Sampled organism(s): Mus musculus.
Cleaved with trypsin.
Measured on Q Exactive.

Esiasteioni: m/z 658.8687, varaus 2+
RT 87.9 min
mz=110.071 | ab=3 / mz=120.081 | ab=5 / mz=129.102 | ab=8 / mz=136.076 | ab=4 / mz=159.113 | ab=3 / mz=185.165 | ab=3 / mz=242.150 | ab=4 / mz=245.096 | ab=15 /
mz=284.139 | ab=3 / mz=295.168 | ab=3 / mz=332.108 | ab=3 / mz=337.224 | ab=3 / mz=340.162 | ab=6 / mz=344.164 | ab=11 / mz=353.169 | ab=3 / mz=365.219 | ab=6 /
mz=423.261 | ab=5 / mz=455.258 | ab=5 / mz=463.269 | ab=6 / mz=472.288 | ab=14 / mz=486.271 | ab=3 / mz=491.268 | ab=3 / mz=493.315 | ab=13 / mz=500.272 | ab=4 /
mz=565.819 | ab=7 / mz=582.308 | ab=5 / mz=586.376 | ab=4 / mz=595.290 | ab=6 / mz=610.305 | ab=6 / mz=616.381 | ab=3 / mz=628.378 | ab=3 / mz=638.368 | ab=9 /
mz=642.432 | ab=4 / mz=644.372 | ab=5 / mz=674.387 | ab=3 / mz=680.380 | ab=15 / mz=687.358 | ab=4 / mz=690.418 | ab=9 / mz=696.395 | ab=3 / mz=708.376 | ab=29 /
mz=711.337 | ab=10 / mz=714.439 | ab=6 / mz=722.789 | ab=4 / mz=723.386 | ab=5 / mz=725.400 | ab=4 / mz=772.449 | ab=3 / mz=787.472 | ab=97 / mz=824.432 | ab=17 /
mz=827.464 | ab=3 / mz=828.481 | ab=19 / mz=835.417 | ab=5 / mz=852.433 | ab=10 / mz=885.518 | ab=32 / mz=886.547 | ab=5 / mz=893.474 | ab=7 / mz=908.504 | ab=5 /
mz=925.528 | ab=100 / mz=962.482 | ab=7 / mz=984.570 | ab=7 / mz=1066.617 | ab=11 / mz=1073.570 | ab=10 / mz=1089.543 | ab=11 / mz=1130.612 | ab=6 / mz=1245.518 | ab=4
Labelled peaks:
- 295.168: y2
- 423.261: y3
- 690.418: y6
- 787.472: y7
- 886.547: y8
- 565.819: y10²⁺
- 159.113: a2
- 344.164: internal-VPM[Oxidation]
- 365.219: internal-PPGI
- 493.315: internal-PPGIK
- 595.290: internal-PM[Oxidation]VPPG
- 136.076: Imm-Y
Hits:
#1 SVPM[Oxidation]VPPGIKYL [medium]
#2 SVP[Oxidation]MVPPGIKYL [very low]
The peaks do not settle the modification site.
Protein match: Lumican (Lum, P51885); Protein positions: 60-71; Species: Mus musculus; Measured neutral mass: 1315.723 Da